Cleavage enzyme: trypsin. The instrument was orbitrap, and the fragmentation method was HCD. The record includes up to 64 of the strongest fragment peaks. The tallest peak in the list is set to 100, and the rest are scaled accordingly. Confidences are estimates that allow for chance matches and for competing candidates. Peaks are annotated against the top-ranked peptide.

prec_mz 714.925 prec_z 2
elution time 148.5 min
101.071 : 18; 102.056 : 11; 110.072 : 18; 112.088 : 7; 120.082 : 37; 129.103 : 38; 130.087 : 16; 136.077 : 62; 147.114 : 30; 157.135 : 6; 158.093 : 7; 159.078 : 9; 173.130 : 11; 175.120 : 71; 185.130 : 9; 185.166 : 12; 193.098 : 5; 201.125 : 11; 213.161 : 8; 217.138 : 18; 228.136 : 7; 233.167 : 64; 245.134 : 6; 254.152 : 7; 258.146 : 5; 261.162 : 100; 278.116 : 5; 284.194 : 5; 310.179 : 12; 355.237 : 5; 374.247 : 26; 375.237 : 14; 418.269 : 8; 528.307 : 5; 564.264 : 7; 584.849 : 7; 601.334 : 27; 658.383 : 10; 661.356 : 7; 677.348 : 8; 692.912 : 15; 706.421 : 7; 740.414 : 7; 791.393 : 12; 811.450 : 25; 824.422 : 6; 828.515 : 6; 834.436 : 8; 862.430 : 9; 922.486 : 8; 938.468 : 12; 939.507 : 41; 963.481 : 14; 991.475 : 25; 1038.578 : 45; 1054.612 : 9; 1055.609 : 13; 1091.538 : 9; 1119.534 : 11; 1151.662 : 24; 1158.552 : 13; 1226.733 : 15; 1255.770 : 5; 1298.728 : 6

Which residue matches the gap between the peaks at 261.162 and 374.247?
A residue mass of 113.084, that of leucine or isoleucine (L/I), matches the observed gap of 113.085.

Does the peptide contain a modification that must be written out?
No modification to report.

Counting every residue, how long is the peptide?
Residue count: 12.

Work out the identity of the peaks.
{"y1 +R": 175.120, "y3 +TV": 375.237, "y5 +PE": 601.334, "y9": 1055.609, "y9²⁺": 528.307, "y10²⁺ +I": 584.849, "y11²⁺ +F": 658.383, "b2 +LF": 261.162, "b3 +I": 374.247, "b7": 828.515, "b9 +PE": 1054.612, "y1-NH3": 158.093, "y6-NH3": 740.414, "y7-NH3": 811.450, "y8-NH3": 939.507, "y9-NH3": 1038.578, "y10-NH3": 1151.662, "y11-NH3": 1298.728, "a2": 233.167, "int. TV-CO": 173.130, "int. IV-CO": 185.166, "int. TV": 201.125, "int. IV": 213.161, "int. VQ": 228.136, "Q immonium": 101.071, "E immonium": 102.056, "R-NH3 immonium": 112.088, "F immonium": 120.082}

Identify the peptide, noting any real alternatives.
1. LFIVQARPETVR | confident, 99%

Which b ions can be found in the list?
b2, b3, b7 and b9.